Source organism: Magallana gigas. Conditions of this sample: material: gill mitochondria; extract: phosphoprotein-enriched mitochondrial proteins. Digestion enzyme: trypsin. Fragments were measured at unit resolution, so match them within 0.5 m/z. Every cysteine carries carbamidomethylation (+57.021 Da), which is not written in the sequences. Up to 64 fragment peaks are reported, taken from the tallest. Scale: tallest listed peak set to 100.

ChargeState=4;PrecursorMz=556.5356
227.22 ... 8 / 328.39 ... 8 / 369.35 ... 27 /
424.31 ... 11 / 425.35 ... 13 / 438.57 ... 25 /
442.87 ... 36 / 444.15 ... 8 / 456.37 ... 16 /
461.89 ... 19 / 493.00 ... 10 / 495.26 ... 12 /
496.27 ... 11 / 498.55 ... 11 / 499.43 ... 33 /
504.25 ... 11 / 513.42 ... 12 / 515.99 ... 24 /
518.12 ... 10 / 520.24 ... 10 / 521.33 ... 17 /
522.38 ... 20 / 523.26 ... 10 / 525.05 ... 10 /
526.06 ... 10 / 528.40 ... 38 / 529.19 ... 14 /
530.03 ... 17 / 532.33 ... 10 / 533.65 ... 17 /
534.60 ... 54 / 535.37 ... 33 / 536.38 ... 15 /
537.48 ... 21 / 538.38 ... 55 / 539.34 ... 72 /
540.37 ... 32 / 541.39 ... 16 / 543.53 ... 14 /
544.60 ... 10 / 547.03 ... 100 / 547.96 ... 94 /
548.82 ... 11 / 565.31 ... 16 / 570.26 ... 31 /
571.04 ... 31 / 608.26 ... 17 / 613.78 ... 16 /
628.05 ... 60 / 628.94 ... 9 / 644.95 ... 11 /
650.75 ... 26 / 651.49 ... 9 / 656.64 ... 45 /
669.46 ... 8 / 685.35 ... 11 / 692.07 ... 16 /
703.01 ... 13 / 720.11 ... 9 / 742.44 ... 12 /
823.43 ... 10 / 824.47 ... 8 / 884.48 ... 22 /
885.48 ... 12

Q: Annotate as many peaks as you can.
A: 442.87 = y(7)²⁺, 495.26 = b(4)-H2O, 499.43 = y(8)²⁺, 528.40 = y(14)³⁺, 538.38 = y(4)-H2O, 570.26 = y(10)²⁺, 613.78 = b(11)²⁺ or y(16)³⁺, 628.05 = y(11)²⁺, 656.64 = y(17)³⁺, 685.35 = y(5), 692.07 = y(12)²⁺, 823.43 = b(7)-H2O, 884.48 = y(7), 885.48 = y(7) 13C

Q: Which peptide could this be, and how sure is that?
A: QQQQQAEKDAALAQERPQR
Estimated confidence: 0.99
Next best: none

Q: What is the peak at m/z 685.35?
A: The peak at m/z 685.35 is assigned to y(5), which represents the last 5 residues (ERPQR), charge 1+.